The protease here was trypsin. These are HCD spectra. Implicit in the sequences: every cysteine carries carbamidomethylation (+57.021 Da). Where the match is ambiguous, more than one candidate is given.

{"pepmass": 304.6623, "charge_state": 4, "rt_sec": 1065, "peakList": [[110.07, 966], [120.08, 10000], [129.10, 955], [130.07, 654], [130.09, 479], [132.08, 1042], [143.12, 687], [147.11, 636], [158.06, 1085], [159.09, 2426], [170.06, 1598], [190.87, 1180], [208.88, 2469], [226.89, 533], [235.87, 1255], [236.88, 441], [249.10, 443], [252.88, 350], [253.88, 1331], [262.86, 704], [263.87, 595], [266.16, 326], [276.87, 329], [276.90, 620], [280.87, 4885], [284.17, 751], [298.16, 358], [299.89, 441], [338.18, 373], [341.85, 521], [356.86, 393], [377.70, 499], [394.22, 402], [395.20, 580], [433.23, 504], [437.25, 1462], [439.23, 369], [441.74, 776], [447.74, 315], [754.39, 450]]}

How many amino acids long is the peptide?
9 residues in total.

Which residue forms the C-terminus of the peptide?
It is lysine (K).

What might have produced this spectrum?
FWKDNLQHK, 99%

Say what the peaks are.
ion	m/z
y1	147.11
y2	284.17
y6	754.39
y6^2+	377.70
y7^2+	441.74
y8^3+	356.86
y1-18	129.10
y1-17	130.09
y2-18	266.16
y3-18	394.22
y3-17	395.20
y7-17^2+	433.23
Imm-H	110.07
Imm-F	120.08
Imm-W	159.09